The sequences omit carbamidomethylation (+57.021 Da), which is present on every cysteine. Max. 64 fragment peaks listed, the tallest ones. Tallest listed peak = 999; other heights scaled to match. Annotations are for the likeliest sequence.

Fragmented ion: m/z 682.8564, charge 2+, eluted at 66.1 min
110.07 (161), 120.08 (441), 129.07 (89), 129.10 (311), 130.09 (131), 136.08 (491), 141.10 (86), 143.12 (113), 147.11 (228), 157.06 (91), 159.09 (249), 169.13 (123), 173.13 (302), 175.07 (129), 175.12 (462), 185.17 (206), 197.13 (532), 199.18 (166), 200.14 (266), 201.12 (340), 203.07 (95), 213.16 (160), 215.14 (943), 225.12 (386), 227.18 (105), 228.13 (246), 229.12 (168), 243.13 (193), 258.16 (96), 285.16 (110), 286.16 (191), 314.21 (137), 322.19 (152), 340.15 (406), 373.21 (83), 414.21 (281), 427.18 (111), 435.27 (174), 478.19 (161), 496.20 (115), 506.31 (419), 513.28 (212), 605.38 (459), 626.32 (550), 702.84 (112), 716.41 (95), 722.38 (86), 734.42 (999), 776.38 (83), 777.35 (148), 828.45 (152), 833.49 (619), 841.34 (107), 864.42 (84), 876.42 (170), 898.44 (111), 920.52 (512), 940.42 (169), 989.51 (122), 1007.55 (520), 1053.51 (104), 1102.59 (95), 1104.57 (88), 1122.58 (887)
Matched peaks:
F immonium 120.08
int. SS-H2O 157.06
int. SS 175.07
y1 175.12
int. LD-CO 201.12
int. DS 203.07
a2 215.14
b2-H2O 225.12
int. LD 229.12
b2 243.13
y2 322.19
b3-H2O 340.15
b4-H2O 427.18
y3 435.27
y4 506.31
y5 605.38
y6-H2O 716.41
y6 734.42
y7 833.49
y8 920.52
y9 1007.55
y10-H2O 1104.57
y10 1122.58
Suggested sequence: ELDSSVEVALFR 0.99
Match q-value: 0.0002; Organism: Dehalobacter restrictus

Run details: Organism: Dehalobacter restrictus. Peptides were produced with trypsin as the protease. Instrument: Orbitrap Exploris 480; fragmentation: HCD.